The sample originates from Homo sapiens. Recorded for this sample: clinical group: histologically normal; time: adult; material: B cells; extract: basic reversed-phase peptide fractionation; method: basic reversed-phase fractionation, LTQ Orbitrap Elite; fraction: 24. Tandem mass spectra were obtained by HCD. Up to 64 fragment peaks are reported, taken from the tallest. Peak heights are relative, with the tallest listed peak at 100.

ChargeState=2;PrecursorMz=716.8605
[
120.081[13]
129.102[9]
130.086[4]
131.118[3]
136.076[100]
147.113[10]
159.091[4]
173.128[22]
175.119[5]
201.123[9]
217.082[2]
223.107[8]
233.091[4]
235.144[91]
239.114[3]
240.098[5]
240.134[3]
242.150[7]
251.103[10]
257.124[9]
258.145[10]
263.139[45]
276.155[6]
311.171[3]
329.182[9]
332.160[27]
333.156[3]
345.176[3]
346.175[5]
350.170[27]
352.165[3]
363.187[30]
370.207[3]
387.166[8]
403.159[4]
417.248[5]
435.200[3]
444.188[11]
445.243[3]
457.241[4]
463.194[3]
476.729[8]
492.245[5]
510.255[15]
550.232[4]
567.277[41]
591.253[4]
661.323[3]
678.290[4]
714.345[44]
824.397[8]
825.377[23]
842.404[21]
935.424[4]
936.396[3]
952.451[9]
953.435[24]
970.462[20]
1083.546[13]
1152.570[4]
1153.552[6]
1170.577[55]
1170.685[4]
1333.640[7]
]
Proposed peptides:
#1 VYSLQQFGFSEK - 99%
PTMs: none | Molecular formula: C67H97N15O20 | Calculated mass: 1431.7034 Da | Precursor mass error: +2.1 ppm | Bonds covered: 11 of 11 | Source protein: Lipid scramblase CLPTM1L (CLPTM1L, Q96KA5) | Location: 259-270 | Protein's organism: Homo sapiens | Precursor neutral mass: 1431.706 Da | Order taken from the database: none
Identified fragments: 120.08 is immonium F, 129.10 is y1-H2O, 130.09 is y1-NH3, 136.08 is immonium Y, 147.11 is y1, 173.13 is internal-SL-CO, 201.12 is internal-SL, 217.08 is internal-SE, 223.11 is internal-YS-CO, 233.09 is internal-YS-H2O, 235.14 is a2, 242.15 is internal-LQ, 251.10 is internal-YS, 257.12 is internal-QQ, 258.15 is y2-H2O, 263.14 is b2, 276.16 is y2, 311.17 is internal-SLQ-H2O, 329.18 is internal-SLQ, 332.16 is b3-H2O, 333.16 is internal-QFG, 345.18 is y3-H2O, 350.17 is b3, 352.17 is internal-FGF, 363.19 is y3, 370.21 is internal-LQQ, 445.24 is b4-H2O, 457.24 is internal-SLQQ, 476.73 is y8-H2O++, 492.25 is y4-H2O, 510.26 is y4, 567.28 is y5, 714.35 is y6, 824.40 is y7-H2O, 825.38 is y7-NH3, 842.40 is y7, 952.45 is y8-H2O, 953.44 is y8-NH3, 970.46 is y8, 1083.55 is y9, 1152.57 is y10-H2O, 1153.55 is y10-NH3, 1170.58 is y10, 1333.64 is y11